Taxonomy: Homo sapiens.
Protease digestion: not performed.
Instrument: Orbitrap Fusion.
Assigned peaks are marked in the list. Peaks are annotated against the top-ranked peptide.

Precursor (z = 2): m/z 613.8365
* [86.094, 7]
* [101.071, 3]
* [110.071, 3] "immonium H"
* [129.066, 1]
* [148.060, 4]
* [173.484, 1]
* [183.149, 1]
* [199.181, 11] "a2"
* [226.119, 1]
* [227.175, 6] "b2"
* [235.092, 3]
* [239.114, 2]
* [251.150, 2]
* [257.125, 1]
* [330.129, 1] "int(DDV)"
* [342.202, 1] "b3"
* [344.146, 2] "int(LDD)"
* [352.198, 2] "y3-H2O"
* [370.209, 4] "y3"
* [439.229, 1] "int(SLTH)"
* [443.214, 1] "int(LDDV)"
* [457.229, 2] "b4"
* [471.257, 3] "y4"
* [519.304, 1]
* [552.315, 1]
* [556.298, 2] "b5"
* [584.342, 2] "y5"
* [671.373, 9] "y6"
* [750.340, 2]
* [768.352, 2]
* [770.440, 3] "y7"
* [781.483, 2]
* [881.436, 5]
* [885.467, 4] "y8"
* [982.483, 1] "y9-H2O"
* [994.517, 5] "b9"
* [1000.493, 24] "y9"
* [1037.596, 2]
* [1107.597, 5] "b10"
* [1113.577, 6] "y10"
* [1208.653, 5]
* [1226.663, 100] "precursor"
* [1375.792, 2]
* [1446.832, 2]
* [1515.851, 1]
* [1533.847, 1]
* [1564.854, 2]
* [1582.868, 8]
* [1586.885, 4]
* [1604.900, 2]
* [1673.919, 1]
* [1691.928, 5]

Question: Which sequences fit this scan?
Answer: ILDDVSLTHLT
Confidence: firm

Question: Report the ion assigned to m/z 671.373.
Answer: m/z 671.373: y6, the last 6 residues (SLTHLT), charge 1+.

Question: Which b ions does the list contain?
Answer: b2, b3, b4, b5, b9 and b10.

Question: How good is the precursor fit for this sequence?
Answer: By calculation the m/z is 613.8350, which means an error of +2.5 ppm.

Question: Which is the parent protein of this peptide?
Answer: Prohibitin 1 (PHB1, P35232), residues 164 to 174.